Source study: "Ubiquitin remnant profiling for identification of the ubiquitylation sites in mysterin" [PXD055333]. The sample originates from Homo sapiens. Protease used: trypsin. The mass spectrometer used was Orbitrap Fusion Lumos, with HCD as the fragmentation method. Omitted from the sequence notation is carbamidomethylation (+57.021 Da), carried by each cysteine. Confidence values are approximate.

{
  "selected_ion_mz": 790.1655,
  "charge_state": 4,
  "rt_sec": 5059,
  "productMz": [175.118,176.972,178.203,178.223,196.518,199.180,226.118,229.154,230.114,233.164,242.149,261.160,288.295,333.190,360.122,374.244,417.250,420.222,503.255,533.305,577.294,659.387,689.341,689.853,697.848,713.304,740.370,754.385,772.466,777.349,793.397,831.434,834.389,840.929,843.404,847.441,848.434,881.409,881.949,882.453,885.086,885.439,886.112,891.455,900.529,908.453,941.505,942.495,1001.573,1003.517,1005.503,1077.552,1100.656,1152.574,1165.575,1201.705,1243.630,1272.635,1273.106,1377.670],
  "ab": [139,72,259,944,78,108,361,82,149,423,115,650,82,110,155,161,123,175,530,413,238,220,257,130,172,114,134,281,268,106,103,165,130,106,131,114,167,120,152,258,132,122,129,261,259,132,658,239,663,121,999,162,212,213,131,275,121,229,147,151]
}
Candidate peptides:
1) LFILQGPEEDREAESELTVTQLK[+114.0429]ELR [fairly confident]
Mods: a diglycine remnant of ubiquitin on K23 | Mass error: +0.8 ppm | Explained intensity: 27% | Bond coverage: 12 of 25 | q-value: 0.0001 | Protein: Kanadaptin (SLC4A1AP, Q9BWU0) | Protein positions: 217-242 | Protein's organism: Homo sapiens
Ion assignments: 175.118 -> y(1), 417.250 -> y(3), 659.387 -> y(4), 772.466 -> y(5), 900.529 -> y(6), 1001.573 -> y(7), 1100.656 -> y(8), 1201.705 -> y(9), 1243.630 -> y(20)++, 848.434 -> y(21)+++, 261.160 -> b(2), 374.244 -> b(3), 233.164 -> a(2)